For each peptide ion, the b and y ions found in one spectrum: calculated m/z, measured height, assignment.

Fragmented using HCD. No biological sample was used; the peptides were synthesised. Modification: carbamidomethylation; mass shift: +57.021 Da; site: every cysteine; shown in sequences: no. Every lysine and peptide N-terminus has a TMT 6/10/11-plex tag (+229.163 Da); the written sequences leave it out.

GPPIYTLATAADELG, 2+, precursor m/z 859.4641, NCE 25
- Mz 189.123 Int 14 y2
- Mz 594.381 Int 23 b4
- Mz 757.445 Int 36 b5
- Mz 858.492 Int 41 b6
- Mz 971.576 Int 59 b7
- Mz 1042.613 Int 100 b8
- Mz 1143.661 Int 32 b9
- Mz 1214.698 Int 32 b10
- Mz 1285.735 Int 18 b11
- Mz 1400.762 Int 18 b12
- Mz 1529.805 Int 9 b13

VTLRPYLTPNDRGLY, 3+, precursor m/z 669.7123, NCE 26
- Mz 182.081 Int 41 y1
- Mz 295.165 Int 13 y2
- Mz 329.239 Int 14 b1
- Mz 350.239 Int 100 b4^2
- Mz 398.766 Int 5 b5^2
- Mz 417.709 Int 14 y7^2
- Mz 430.286 Int 5 b2
- Mz 468.233 Int 9 y8^2
- Mz 480.297 Int 4 b6^2
- Mz 508.288 Int 63 y4
- Mz 536.839 Int 14 b7^2
- Mz 543.370 Int 7 b3
- Mz 587.363 Int 34 b8^2
- Mz 654.833 Int 9 y11^2
- Mz 692.911 Int 11 b10^2
- Mz 699.471 Int 6 b4
- Mz 750.425 Int 82 b11^2
- Mz 834.410 Int 28 y7
- Mz 839.949 Int 9 y14^2
- Mz 935.458 Int 14 y8
- Mz 1048.542 Int 6 y9
- Mz 1308.658 Int 13 y11

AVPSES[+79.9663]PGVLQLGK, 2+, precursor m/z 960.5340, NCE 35
- Mz 301.207 Int 68 b1
- Mz 376.276 Int 26 y1
- Mz 400.276 Int 100 b2
- Mz 433.297 Int 28 y2
- Mz 497.328 Int 2 b3
- Mz 520.837 Int 4 y8^2
- Mz 546.381 Int 20 y3
- Mz 584.361 Int 5 b4
- Mz 674.440 Int 15 y4
- Mz 713.403 Int 10 b5
- Mz 760.900 Int 3 y12^2
- Mz 787.524 Int 23 y5
- Mz 886.592 Int 3 y6
- Mz 943.614 Int 4 y7
- Mz 1040.667 Int 36 y8
- Mz 1133.544 Int 2 b9
- Mz 1246.628 Int 2 b10
- Mz 1520.792 Int 3 y12

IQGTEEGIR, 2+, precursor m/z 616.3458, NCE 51
- Mz 175.119 Int 100 y1
- Mz 288.203 Int 6 y2
- Mz 343.254 Int 49 b1
- Mz 345.224 Int 47 y3
- Mz 471.313 Int 31 b2
- Mz 474.267 Int 20 y4
- Mz 528.334 Int 23 b3
- Mz 603.310 Int 4 y5
- Mz 629.382 Int 18 b4
- Mz 704.357 Int 2 y6
- Mz 758.425 Int 18 b5
- Mz 761.379 Int 5 y7
- Mz 887.467 Int 7 b6
- Mz 889.437 Int 3 y8
- Mz 944.489 Int 3 b7

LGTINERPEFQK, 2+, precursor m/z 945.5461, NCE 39
- Mz 343.254 Int 49 b1
- Mz 376.276 Int 70 y1
- Mz 400.276 Int 22 b2
- Mz 501.323 Int 48 b3
- Mz 504.334 Int 21 y2
- Mz 507.301 Int 18 b7^2
- Mz 517.303 Int 16 y6^2
- Mz 581.825 Int 12 y7^2
- Mz 614.407 Int 33 b4
- Mz 620.348 Int 13 b9^2
- Mz 651.403 Int 44 y3
- Mz 728.450 Int 27 b5
- Mz 774.423 Int 13 y11^2
- Mz 857.493 Int 33 b6
- Mz 877.498 Int 100 y5
- Mz 1013.594 Int 19 b7
- Mz 1033.599 Int 23 y6
- Mz 1239.689 Int 24 b9
- Mz 1276.685 Int 16 y8
- Mz 1547.838 Int 29 y11

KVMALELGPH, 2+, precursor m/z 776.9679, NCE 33
- Mz 156.077 Int 98 y1
- Mz 253.130 Int 97 y2
- Mz 310.151 Int 79 y3
- Mz 423.235 Int 46 y4
- Mz 501.333 Int 21 b5^2
- Mz 552.278 Int 9 y5
- Mz 565.854 Int 100 b6^2
- Mz 587.428 Int 25 b1
- Mz 622.396 Int 37 b7^2
- Mz 650.907 Int 87 b8^2
- Mz 665.362 Int 6 y6
- Mz 686.497 Int 16 b2
- Mz 699.433 Int 11 b9^2
- Mz 736.399 Int 4 y7
- Mz 817.537 Int 19 b3
- Mz 867.439 Int 3 y8
- Mz 888.574 Int 26 b4
- Mz 966.508 Int 4 y9
- Mz 1001.658 Int 27 b5
- Mz 1130.701 Int 67 b6
- Mz 1243.785 Int 30 b7
- Mz 1300.806 Int 41 b8

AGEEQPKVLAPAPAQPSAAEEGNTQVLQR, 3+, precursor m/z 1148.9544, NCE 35
- Mz 175.119 Int 7 y1
- Mz 301.207 Int 6 b1
- Mz 303.178 Int 3 y2
- Mz 358.229 Int 2 b2
- Mz 416.262 Int 6 y3
- Mz 487.271 Int 9 b3
- Mz 515.330 Int 3 y4
- Mz 599.845 Int 30 b7^2
- Mz 616.314 Int 12 b4
- Mz 643.389 Int 3 y5
- Mz 649.379 Int 44 b8^2
- Mz 705.922 Int 71 b9^2
- Mz 741.440 Int 100 b10^2
- Mz 744.373 Int 17 b5
- Mz 750.376 Int 5 y14^2
- Mz 789.966 Int 9 b11^2
- Mz 825.485 Int 48 b12^2
- Mz 858.479 Int 4 y7
- Mz 874.011 Int 2 b13^2
- Mz 898.450 Int 6 y17^2
- Mz 909.530 Int 14 b14^2
- Mz 915.501 Int 17 y8
- Mz 973.559 Int 22 b15^2
- Mz 982.495 Int 3 y19^2
- Mz 1044.543 Int 15 y9
- Mz 1173.586 Int 11 y10
- Mz 1198.683 Int 7 b7
- Mz 1244.623 Int 13 y11
- Mz 1297.752 Int 11 b8
- Mz 1315.660 Int 8 y12
- Mz 1351.214 Int 3 b23^2
- Mz 1402.692 Int 7 y13
- Mz 1410.836 Int 13 b9
- Mz 1465.767 Int 1 b25^2
- Mz 1481.873 Int 18 b10
- Mz 1499.745 Int 51 y14
- Mz 1627.803 Int 3 y15
- Mz 1649.963 Int 6 b12
- Mz 1698.841 Int 3 y16
- Mz 1795.893 Int 11 y17
- Mz 1866.930 Int 2 y18
- Mz 1963.983 Int 8 y19

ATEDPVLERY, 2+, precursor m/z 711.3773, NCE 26
- Mz 301.207 Int 4 b1
- Mz 338.182 Int 5 y2
- Mz 402.255 Int 2 b2
- Mz 531.298 Int 4 b3
- Mz 620.840 Int 7 b9^2
- Mz 646.325 Int 100 b4
- Mz 743.377 Int 1 b5
- Mz 776.430 Int 91 y6
- Mz 842.446 Int 7 b6
- Mz 891.457 Int 3 y7
- Mz 955.530 Int 3 b7
- Mz 1084.572 Int 3 b8
- Mz 1121.547 Int 3 y9